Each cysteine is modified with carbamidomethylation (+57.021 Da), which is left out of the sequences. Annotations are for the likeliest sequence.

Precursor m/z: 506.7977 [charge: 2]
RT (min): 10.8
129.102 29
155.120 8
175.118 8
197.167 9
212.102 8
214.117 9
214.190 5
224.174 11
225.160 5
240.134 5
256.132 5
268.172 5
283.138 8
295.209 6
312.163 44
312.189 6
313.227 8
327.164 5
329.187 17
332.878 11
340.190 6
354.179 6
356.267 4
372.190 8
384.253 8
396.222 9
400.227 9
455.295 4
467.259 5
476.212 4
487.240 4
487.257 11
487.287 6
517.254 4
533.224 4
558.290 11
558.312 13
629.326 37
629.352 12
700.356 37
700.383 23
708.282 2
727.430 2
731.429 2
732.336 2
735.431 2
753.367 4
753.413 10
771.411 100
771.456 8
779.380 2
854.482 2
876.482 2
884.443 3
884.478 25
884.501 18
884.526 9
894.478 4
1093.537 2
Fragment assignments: y1 +R 175.118 | y3 +PG 329.187 | y4 +A 400.227 | y5 +S 487.257 | y6 +A 558.290 | y7 +A 629.326 | y8 +A 700.383 | y9 +A 771.411 | y10 +L 884.501 | b3 +KLA 313.227 | b4 +A 384.253 | b5 +A 455.295 | y3-NH3 312.163 | y9-H2O 753.413 | b2-H2O 224.174 | b2-NH3 225.160 | b3-H2O 295.209 | a2 214.190 | internal AAA 214.117 | internal ASAP 327.164
Rank 1: KLAAAASAPGR
Match confidence: almost certain
Mods: none
Calculated monoisotopic mass: 1011.5825 Da
Error: -1.7 ppm
Backbone bonds with an ion: 9 of 10
From protein: SH3 domain-containing protein 21 (Sh3d21, Q7TSG5)
Protein positions: 160-170
Organism: Mus musculus
Precursor neutral mass: 1011.581 Da

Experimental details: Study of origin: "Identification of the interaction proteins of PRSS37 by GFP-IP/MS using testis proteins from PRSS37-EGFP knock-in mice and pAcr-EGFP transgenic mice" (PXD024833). The material is from Mus musculus. Conditions of this sample: material: testis; genotype: PRSS37-EGFP knock-in heterozygous; extract: anti-GFP immunoprecipitation. For digestion, trypsin was used. The mass spectrometer was TripleTOF 5600.